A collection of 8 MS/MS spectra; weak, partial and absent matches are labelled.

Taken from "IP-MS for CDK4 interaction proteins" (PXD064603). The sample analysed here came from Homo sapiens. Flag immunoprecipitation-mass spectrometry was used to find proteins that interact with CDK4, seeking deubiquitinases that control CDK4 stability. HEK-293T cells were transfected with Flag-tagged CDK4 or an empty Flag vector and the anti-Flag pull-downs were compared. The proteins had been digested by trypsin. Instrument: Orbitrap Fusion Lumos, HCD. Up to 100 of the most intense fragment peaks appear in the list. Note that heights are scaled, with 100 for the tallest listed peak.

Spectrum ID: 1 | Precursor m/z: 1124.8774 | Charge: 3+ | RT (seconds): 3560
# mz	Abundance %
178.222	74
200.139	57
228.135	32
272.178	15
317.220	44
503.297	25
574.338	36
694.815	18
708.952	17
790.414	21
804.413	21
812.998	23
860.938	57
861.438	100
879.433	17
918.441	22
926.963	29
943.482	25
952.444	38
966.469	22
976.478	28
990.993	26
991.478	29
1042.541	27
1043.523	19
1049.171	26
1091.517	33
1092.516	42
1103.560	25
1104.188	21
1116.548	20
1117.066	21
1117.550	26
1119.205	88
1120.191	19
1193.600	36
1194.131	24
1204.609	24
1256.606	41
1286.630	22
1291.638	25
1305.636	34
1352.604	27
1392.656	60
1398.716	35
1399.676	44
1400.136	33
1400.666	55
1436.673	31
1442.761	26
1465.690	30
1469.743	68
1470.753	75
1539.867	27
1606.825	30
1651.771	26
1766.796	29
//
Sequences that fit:
1. NLSQILSDREEIAHN(deam)MQSTLDDATDAWGIK, 55%
2. NLSQILSDREEIAHNMQ(deam)STLDDATDAWGIK, 20%
The peaks do not settle the modification site.
Matched peaks (best match): y8 (861.438) | prec-NH3 3+ (1119.205) | b13 isotope (1470.753) | b13 (1469.743) | y13 (1392.656) | a2 (200.139) | y25-NH3 2+ (1400.666) | y3 (317.220) | y10 isotope (1092.516) | b22 2+ (1256.606) | y17 2+ (952.444) | y5 (574.338) | b12 (1398.716) | y12 (1305.636) | y10 (1091.517) | b25 2+ (1400.136) | b2 (228.135) | b14 (1606.825) | y26 2+ (1465.690) | b16 2+ (926.963) | y16 (1766.796) | y9 (976.478) | y24 2+ (1352.604) | y28 3+ (1049.171) | b17 2+ (990.993) | y15 (1651.771) | y4 (503.297) | b16-NH3 2+ (918.441) | y7 (790.414)

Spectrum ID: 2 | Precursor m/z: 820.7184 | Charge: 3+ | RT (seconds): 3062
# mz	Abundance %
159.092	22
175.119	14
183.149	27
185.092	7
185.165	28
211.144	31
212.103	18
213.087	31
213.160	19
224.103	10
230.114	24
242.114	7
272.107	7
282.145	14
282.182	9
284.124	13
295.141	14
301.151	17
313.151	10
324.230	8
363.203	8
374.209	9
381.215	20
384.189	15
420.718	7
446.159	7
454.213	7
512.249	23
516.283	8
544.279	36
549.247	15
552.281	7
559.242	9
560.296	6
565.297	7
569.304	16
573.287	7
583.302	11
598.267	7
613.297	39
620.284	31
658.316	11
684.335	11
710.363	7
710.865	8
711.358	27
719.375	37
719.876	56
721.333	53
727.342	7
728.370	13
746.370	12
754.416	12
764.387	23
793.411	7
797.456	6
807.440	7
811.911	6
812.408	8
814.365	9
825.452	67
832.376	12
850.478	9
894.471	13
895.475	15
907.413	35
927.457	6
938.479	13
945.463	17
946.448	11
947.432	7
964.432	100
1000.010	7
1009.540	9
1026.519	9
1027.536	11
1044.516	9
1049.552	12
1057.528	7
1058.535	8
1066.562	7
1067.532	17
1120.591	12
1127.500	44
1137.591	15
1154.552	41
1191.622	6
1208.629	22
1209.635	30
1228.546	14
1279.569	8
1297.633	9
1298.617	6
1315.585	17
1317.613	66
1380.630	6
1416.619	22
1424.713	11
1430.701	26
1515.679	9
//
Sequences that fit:
1. LVTSPC(cam)C(pam)IVTSTYGWTANMER, 85%
Theoretical neutral mass: 2459.1283 Da
Matched peaks: y8 (964.432) | y6 (721.333) | y9 (1127.500) | y7 (907.413) | y5 (620.284) | a2 (185.165) | imm W (159.092) | y12 (1416.619) | b2 (213.160) | b8 (945.463) | y11 (1315.585) | y4 (549.247) | y10 (1228.546) | y1 (175.119) | b7 (832.376) | b6 (658.316) | b7-H2O (814.365) | y13 (1515.679) | b9 (1044.516) | b9-H2O (1026.519) | y7 2+ (454.213) | b8-H2O (927.457)

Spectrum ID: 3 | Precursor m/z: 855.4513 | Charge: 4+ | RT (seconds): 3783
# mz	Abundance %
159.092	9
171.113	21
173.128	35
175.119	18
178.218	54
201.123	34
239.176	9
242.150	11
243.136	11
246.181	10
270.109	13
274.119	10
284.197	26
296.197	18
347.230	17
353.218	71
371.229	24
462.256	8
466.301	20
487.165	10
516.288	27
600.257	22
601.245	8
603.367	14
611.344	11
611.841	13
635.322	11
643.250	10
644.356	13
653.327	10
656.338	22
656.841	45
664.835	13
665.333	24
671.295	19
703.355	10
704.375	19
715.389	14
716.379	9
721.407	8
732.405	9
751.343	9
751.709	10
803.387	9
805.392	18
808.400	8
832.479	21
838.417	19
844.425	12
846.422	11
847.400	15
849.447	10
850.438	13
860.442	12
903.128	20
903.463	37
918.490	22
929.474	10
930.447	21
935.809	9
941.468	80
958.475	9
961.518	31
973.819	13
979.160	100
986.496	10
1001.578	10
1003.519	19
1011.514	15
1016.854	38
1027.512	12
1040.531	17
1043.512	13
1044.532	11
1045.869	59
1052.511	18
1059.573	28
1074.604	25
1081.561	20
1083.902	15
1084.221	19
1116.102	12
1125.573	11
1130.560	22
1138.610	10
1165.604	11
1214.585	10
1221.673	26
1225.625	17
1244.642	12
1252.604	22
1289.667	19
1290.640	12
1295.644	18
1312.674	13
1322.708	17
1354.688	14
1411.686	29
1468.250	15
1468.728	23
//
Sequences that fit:
1. GIISILDEE(me)C(cam)LRPGEATDLTFLEKLEDTVK, 35%
2. GIISILD(me)EEC(cam)LRPGEATDLTFLEKLEDTVK, 15%
3. GIISILDE(me)EC(cam)LRPGEATDLTFLEKLEDTVK, 15%
4. GIISILDEEC(cam)LR(me)PGEATDLTFLEKLEDTVK, 15%
The peaks do not settle the modification site.
Matched peaks (best match): y25 3+ (979.160) | y24 3+ (941.468) | b4-H2O (353.218) | y27 3+ (1045.869) | y26 3+ (1016.854) | y23 3+ isotope (903.463) | internal IS-CO (173.128) | internal IS (201.123) | y8 (961.518) | y24 2+ (1411.686) | b3 (284.197) | y10 (1221.673) | y9 (1074.604) | b4 (371.229) | y7 (832.479) | b2 (171.113) | y19 2+ (1081.561) | y23 3+ (903.128) | b5-H2O (466.301) | y18 2+ (1003.519) | y6 (704.375) | y22 2+ (1289.667) | y3 (347.230) | y11 (1322.708) | b19-NH3 2+ (1040.531) | y25 2+ (1468.250) | y10 2+ isotope (611.841) | internal LE (243.136) | y10 2+ (611.344) | b26 3+ (986.496) | y2 (246.181) | y4 (462.256)

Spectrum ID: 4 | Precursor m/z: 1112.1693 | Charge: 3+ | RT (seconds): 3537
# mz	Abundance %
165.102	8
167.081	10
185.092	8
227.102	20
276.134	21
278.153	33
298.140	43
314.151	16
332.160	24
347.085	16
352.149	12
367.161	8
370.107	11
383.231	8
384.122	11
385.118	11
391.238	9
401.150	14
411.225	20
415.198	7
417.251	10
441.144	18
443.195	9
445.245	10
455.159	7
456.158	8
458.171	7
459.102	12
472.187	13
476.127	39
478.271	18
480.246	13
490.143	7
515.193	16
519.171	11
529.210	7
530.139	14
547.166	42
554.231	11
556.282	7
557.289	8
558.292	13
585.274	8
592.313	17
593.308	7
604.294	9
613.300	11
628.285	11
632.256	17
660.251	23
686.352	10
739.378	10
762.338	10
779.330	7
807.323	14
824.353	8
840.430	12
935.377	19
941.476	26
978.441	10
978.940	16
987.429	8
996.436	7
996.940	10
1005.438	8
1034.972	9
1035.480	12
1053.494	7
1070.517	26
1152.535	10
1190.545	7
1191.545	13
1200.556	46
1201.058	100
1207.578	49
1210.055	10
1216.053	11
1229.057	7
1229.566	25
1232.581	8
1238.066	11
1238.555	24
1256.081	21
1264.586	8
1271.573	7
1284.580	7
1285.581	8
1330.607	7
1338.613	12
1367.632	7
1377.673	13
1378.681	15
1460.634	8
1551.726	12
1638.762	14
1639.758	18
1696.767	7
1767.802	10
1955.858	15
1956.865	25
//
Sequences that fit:
1. C(cam)PEALFQP(ox)C(cam)FLGMESC(pam)GIHETTFNSIMK, 80%
2. C(cam)PEALFQPC(cam)FLGM(ox)ESC(pam)GIHETTFNSIMK, 10%
The peaks do not settle the modification site.
Matched peaks (best match): y10 (1207.578) | internal PEA (298.140) | y2 (278.153) | y9 (1070.517) | y8 (941.476) | y17 isotope (1956.865) | internal PEAL (411.225) | y14 isotope (1639.758) | y4 (478.271) | y5 (592.313) | y17 2+ isotope (978.940) | y17 (1955.858) | y12 isotope (1378.681) | y14 (1638.762) | y12 (1377.673) | internal PEALF (558.292) | y18 2+ isotope (1035.480) | y7 (840.430) | y13 (1551.726) | y15 (1767.802) | internal PEALFQ (686.352) | y17 2+ (978.441) | y6 (739.378) | y10 2+ (604.294) | y3 (391.238) | y18 2+ (1034.972) | y9-NH3 (1053.494) | b4 (458.171) | y10-NH3 (1190.545)

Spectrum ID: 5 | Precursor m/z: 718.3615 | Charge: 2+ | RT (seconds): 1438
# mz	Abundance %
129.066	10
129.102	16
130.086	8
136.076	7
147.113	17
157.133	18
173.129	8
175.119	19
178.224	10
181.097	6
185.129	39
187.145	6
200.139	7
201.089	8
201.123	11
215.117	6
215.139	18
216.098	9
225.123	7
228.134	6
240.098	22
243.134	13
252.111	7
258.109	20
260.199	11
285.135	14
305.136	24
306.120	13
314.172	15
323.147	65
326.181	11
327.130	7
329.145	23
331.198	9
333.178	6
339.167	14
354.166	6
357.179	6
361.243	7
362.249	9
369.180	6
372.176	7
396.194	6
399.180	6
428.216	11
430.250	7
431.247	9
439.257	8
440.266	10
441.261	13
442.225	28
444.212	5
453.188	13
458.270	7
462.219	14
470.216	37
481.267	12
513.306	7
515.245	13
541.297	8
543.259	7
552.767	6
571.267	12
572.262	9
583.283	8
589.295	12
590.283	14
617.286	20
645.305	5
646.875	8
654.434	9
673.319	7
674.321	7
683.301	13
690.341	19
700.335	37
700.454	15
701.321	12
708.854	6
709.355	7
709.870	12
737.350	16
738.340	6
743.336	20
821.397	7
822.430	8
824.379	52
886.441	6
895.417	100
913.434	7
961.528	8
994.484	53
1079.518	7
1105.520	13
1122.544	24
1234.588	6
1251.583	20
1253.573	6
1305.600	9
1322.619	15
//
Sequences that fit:
1. IAEQVASFQEE(cam)K, 70%
Matched peaks: y7 (895.417) | y8 (994.484) | y6 (824.379) | b2 (185.129) | b4 (442.225) | y9 (1122.544) | internal AEQ (329.145) | y10 (1251.583) | y10-H2O 2+ (617.286) | a2 (157.133) | y1 (147.113) | y5 (737.350) | y1-H2O (129.102) | y11 (1322.619) | b3 (314.172) | y3 (462.219) | internal EQV-H2O (339.167) | y4 (590.283) | y9-NH3 (1105.520) | internal AEQV (428.216) | y4-H2O (572.262) | y11-NH3 (1305.600) | y1-NH3 (130.086) | b5 (541.297) | a5 (513.306) | prec-H2O 2+ (709.355) | internal EQV (357.179) | y2 (333.178) | y9-H2O 2+ (552.767) | y3-H2O (444.212)

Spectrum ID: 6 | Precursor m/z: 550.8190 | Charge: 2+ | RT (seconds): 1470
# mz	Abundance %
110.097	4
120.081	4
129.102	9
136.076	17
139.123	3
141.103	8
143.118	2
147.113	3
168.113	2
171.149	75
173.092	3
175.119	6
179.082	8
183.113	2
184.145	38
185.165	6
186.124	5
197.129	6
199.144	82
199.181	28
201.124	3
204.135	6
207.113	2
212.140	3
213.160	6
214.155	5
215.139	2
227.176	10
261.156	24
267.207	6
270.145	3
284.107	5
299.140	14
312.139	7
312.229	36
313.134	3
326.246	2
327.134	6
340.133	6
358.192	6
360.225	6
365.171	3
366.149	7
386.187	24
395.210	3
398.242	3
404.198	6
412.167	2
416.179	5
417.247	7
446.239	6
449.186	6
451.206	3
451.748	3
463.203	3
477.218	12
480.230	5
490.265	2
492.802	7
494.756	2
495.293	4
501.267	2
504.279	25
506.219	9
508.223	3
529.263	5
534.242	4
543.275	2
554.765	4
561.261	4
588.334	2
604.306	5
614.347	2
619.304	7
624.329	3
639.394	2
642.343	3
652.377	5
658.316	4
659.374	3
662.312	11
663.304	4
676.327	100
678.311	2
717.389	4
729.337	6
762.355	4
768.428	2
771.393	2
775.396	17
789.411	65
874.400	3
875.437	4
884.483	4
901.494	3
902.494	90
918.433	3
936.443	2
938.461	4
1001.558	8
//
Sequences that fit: unidentified

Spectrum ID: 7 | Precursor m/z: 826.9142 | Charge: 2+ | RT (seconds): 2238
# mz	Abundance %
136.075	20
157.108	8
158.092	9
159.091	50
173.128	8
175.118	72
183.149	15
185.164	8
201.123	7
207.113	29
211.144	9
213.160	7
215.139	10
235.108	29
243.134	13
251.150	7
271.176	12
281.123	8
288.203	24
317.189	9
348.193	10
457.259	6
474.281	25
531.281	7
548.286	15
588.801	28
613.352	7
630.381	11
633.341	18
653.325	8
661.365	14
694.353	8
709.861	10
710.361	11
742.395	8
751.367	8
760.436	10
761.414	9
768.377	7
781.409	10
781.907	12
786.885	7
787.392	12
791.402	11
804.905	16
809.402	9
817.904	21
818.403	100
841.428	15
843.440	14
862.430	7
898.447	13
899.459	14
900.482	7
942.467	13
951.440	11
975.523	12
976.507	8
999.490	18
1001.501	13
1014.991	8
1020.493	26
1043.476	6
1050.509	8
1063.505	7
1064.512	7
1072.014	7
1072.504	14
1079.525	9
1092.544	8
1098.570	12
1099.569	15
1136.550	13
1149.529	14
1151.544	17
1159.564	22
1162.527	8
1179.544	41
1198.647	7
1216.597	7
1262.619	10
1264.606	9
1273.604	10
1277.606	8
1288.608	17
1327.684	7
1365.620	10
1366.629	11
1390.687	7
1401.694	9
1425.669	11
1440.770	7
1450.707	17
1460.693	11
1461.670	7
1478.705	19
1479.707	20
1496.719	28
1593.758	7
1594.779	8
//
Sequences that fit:
1. RAYLEGTC(cam)VEWLR, 99%
Theoretical neutral mass: 1651.8141 Da
Matched peaks: prec-NH3 2+ (818.403) | y1 (175.118) | imm W (159.091) | b10 (1179.544) | internal AY-CO (207.113) | internal AY (235.108) | y12 (1496.719) | y8 (1020.493) | y3 (474.281) | y2 (288.203) | prec-H2O 2+ (817.904) | y12-NH3 (1479.707) | imm Y (136.075) | b12 (1478.705) | b5 (633.341) | a12 (1450.707) | a10 (1151.544) | y9 (1149.529) | internal LE (243.134) | y2-NH3 (271.176) | b8 (951.440) | y11 (1425.669) | b12-H2O (1460.693) | b11 isotope (1366.629) | b7 (791.402) | internal AYL (348.193) | y10 (1262.619) | internal LE-CO (215.139) | b11 (1365.620) | y1-NH3 (158.092) | b10-NH3 (1162.527) | b9 (1050.509) | y1-H2O (157.108) | y6 (862.430) | b12-NH3 (1461.670) | y3-NH3 (457.259)

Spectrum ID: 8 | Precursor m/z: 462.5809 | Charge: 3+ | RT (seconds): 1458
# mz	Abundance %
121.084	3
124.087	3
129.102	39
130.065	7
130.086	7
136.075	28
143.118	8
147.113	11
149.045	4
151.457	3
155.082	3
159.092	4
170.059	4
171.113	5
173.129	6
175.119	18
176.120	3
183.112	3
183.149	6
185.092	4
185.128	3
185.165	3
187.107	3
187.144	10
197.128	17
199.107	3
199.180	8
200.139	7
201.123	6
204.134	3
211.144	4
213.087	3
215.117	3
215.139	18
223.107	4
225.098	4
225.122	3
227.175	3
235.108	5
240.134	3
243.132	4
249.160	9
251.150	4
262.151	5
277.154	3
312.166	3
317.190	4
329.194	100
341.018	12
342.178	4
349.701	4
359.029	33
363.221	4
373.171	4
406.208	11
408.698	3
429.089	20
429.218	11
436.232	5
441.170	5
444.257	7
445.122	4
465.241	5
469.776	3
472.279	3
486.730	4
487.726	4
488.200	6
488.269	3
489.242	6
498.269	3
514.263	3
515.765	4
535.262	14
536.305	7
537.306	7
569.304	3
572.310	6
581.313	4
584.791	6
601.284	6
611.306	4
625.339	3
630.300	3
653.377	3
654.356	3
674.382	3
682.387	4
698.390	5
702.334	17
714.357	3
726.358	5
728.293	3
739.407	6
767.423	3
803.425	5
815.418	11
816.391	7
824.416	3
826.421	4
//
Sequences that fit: unassigned